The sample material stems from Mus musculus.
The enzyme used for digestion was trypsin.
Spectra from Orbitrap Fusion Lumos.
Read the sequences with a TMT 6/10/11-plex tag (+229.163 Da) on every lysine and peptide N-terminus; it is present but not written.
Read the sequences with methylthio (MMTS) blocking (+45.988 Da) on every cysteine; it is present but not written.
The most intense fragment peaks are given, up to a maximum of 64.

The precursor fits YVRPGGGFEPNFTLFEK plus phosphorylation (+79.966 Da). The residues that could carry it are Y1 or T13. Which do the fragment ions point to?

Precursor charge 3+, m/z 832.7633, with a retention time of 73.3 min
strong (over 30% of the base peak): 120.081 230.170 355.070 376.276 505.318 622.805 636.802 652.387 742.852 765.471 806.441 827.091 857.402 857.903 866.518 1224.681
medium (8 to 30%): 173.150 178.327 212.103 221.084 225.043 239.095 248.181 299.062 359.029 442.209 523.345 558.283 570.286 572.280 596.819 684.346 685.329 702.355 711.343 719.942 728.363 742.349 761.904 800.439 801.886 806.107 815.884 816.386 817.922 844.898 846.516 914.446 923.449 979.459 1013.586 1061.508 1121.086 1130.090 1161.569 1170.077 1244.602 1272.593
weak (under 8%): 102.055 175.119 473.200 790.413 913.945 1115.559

The answer is Y1, corresponding to Y[Phospho]VRPGGGFEPNFTLFEK. b9++ at 636.802, y5 at 866.518 and y8 at 1224.681 can be matched with the modification on Y1, but not with it on T13.

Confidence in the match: almost certain, 99%
Peak assignments: 102.055 [immonium E]; 120.081 [immonium F]; 212.103 [int(PN)]; 230.170 [whole tag]; 376.276 [y1]; 473.200 [b1]; 505.318 [y2]; 572.280 [b8++]; 636.802 [b9++]; 652.387 [y3]; 685.329 [b10++]; 711.343 [b3-NH3]; 728.363 [b3]; 742.349 [b11++]; 742.852 [b11++ 13C]; 765.471 [y4]; 815.884 [b12++]; 816.386 [b12++ 13C]; 827.091 [precursor-NH3+++]; 857.402 [b13-H2O++]; 857.903 [b13-H2O++ 13C]; 866.518 [y5]; 913.945 [b14-H2O++]; 914.446 [b14-H2O++ 13C]; 979.459 [b7-NH3]; 1013.586 [y6]; 1224.681 [y8]; 1244.602 [a9]; 1272.593 [b9]